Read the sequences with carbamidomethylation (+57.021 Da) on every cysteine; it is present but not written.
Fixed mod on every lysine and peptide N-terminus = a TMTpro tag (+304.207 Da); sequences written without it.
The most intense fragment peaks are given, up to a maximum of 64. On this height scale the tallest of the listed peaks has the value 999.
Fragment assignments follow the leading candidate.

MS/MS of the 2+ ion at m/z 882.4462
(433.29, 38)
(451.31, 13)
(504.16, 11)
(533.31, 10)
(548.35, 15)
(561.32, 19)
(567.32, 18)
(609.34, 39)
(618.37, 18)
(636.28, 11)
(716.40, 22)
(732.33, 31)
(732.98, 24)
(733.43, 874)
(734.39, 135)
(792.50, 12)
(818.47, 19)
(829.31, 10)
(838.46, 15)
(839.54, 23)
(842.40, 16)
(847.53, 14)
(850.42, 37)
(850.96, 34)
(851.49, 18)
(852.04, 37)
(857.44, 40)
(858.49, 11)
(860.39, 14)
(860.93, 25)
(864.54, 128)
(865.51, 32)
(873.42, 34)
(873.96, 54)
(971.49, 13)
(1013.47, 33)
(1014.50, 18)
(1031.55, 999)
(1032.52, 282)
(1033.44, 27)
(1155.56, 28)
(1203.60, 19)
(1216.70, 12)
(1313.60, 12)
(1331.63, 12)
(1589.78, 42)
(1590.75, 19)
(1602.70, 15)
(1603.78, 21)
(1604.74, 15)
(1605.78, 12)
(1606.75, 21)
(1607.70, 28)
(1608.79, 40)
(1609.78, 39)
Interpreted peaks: {"y(5)": 609.34, "y(9)": 1031.55, "b(1)": 433.29, "b(4)": 733.43, "b(8)": 1155.56, "b(12)": 1589.78, "y(9)-18": 1013.47, "b(4)-17": 716.40, "parent-18^2": 873.42, "b(4) M+1": 734.39, "y(9) M+1": 1032.52, "b(12) M+1": 1590.75}
Interpretation: QQGDPPVEFATDR (confidence 0.99)
Mods: only the fixed ones
Elemental formula: C70[13C]7H119N19[15N]2O26
Calculated monoisotopic mass: 1762.8811 Da
Bond coverage: 4 of 12
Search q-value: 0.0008
Taxon: Homo sapiens
Neutral mass: 1762.878 Da

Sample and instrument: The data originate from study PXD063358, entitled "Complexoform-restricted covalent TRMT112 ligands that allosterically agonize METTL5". The biological source of the sample is Homo sapiens. The sample: strain: Ramos; material: cells; extract: streptavidin enrichment of probe-labelled proteins (protein-directed ABPP); method: TMT multiplex, MS3, Orbitrap; multiplexed conditions: DMSO or competitors FWG-1A, FWG-1B, FWG-2A, FWG-2B (50 µM, 3 h) followed by alkyne probes FWG-3A, FWG-3B, FWG-4A, FWG-4B (10 µM, 1 h); fraction: 04. The peptides result from digestion with trypsin. Fragmentation used: CID. Expect fragment mass errors of up to 0.5 m/z.